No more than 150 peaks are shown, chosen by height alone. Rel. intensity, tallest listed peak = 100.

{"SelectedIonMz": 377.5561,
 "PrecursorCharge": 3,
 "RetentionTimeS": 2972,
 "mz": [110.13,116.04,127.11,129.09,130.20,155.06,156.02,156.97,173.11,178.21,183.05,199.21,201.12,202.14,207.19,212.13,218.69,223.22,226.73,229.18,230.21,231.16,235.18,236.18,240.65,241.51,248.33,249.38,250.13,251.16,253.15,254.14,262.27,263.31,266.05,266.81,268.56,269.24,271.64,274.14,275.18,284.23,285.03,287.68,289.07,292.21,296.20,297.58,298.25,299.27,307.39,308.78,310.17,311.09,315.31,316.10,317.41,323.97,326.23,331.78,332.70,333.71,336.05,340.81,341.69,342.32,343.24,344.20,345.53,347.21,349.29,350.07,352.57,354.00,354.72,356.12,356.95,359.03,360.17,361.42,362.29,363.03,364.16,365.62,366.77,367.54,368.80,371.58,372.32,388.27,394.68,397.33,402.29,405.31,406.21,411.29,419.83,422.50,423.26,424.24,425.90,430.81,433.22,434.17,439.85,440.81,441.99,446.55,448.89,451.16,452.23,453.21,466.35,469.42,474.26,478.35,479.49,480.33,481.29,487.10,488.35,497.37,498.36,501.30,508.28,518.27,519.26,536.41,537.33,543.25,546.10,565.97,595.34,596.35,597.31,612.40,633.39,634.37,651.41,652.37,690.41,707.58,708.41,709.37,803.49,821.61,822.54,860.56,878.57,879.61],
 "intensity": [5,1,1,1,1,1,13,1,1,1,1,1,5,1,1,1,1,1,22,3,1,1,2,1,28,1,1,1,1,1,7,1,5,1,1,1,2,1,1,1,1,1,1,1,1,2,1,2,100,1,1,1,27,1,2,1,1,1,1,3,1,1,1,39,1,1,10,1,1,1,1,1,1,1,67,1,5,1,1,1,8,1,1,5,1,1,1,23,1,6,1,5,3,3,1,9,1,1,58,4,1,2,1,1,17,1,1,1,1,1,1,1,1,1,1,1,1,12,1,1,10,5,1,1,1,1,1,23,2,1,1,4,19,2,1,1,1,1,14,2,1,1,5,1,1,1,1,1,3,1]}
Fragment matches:
156.02: y1
253.15: y2
310.17: y3
423.26: y4
536.41: y5
651.41: y6
343.24: b1
480.33: b2
240.65: b2^2
595.34: b3
298.25: b3^2
708.41: b4
354.72: b4^2
411.29: b5^2
878.57: b6
439.85: b6^2
488.35: b7^2
235.18: y2-H2O
402.29: b5-H2O^2
371.58: precursor-H2O^3
110.13: imm(H)
424.24: y4 iso1
481.29: b2 iso1
537.33: y5 iso1
596.35: b3 iso1
652.37: y6 iso1
709.37: b4 iso1
879.61: b6 iso1
Match: (+229.16)-LHDLLGPH, probability 99%
PTMs: a TMT 6/10/11-plex tag on the N-terminus
Formula: C49[13C]4H84N13[15N]O13
Calculated mass: 1129.6447 Da
Error: +1.6 ppm

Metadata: Sampled organism(s): Homo sapiens. Enzyme: trypsin. For these measurements the instrument was Orbitrap Fusion Lumos and fragmentation was done by CID. Expect fragment mass errors of up to 0.5 m/z.